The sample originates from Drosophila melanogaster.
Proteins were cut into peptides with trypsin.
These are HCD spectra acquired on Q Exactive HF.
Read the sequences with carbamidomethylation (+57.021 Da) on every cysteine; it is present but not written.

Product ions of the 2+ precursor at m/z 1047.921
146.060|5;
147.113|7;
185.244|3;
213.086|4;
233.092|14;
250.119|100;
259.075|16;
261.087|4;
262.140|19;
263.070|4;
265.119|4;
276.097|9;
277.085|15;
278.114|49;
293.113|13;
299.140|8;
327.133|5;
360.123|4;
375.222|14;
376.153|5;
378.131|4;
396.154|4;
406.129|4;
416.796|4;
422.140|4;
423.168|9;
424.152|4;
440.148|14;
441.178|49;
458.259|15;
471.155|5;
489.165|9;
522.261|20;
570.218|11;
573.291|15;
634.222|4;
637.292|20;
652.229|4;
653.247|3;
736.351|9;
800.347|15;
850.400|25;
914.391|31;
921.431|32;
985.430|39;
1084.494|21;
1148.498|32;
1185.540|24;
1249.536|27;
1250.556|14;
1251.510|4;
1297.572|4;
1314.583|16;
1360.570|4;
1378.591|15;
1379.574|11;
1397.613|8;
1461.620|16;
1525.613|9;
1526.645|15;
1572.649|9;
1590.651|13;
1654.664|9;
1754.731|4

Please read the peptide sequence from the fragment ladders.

With a charge of 2+, the precursor at m/z 1047.921 amounts to 2093.827 Da as a neutral molecule.

y ions read from the C-terminal end; the starting point is water plus a proton (19.018):
y1 147.113: +128.095 = K
y2 262.140: +115.027 = D
y3 375.222: +113.082 = L/I
y4 522.261: +147.039 = M(+15.99)
y5 637.292: +115.031 = D
y6 800.347: +163.055 = Y
y7 914.391: +114.044 = N
y8 985.430: +71.039 = A
y9 1148.498: +163.068 = Y
y10 1249.536: +101.038 = T
y11 1378.591: +129.055 = E
y12 1525.613: +147.022 = M(+15.99)
y13 1654.664: +129.051 = E
Remaining mass between the last y ion and MH+: 440.17 = a gap (residues unknown)

b ladder (N-terminus first), start = proton (1.007):
b2 278.114: +277.107 = a mass that would fit N + Y
b3 441.178: +163.064 = Y
b4 570.218: +129.040 = E

Combined: [277.107]YEM(+15.99)ETYANYDM(+15.99)LDK. These steps give only the mass of each gap. Mass does not tell L from I, so L stands for either.

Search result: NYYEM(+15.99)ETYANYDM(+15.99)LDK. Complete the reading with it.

277.107 = NY (calculated 277.106)
Calculated mass 2093.823 Da; observed 2093.827 Da.

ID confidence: confident, 99%
Marked peaks:
147.113 y1
262.140 y2
375.222 y3
522.261 y4
637.292 y5
800.347 y6
914.391 y7
985.430 y8
1148.498 y9
1249.536 y10
1378.591 y11
1525.613 y12
1654.664 y13
278.114 b2
441.178 b3
570.218 b4
458.259 y4-CH4SO
573.291 y5-CH4SO
736.351 y6-CH4SO
850.400 y7-CH4SO
921.431 y8-CH4SO
1084.494 y9-CH4SO
1185.540 y10-CH4SO
1314.583 y11-CH4SO
1360.570 y11-H2O
1461.620 y12-CH4SO
261.087 b2-NH3
423.168 b3-H2O
424.152 b3-NH3
250.119 a2
259.075 int EM(+15.99)-H2O
263.070 int DM(+15.99)
265.119 int TY
277.085 int EM(+15.99)
293.113 int YE
299.140 int YY-CO
327.133 int YY
360.123 int M(+15.99)ET-H2O
376.153 int DM(+15.99)L
378.131 int M(+15.99)ET
406.129 int EM(+15.99)E
422.140 int YEM(+15.99)-H2O
440.148 int YEM(+15.99)